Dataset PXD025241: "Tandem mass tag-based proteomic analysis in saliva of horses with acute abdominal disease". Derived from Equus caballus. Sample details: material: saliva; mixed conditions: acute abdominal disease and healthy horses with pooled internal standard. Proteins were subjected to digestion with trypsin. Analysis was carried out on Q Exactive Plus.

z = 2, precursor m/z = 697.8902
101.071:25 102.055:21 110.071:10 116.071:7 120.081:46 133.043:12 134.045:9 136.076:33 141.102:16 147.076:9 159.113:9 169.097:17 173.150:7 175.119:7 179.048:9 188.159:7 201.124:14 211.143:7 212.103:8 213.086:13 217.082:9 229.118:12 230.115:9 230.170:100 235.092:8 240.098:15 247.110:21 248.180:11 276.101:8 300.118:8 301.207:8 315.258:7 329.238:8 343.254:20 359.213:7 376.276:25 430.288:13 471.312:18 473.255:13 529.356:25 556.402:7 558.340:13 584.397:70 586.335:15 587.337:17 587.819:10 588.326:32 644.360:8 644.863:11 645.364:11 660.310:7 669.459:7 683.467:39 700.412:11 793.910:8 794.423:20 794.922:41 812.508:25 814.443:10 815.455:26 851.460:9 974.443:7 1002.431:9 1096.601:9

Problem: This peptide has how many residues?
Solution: Peptide length = 11 residues.

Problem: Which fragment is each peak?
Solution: 301.207 = b1, 471.312 = b3, 584.397 = b4, 683.467 = b5, 812.508 = b6, 556.402 = a4, 101.071 = Q immonium, 102.055 = E immonium, 136.076 = Y immonium, 230.170 = tag ion

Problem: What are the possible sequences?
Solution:
- [TMT6plex]-AGLLVEQSSVY (high, 98%)

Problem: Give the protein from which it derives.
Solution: VWFD domain-containing protein (A0A3Q2HF40), residues 87 to 97.

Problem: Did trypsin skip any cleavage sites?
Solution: Zero missed sites.

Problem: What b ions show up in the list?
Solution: b1, b3, b4, b5 and b6.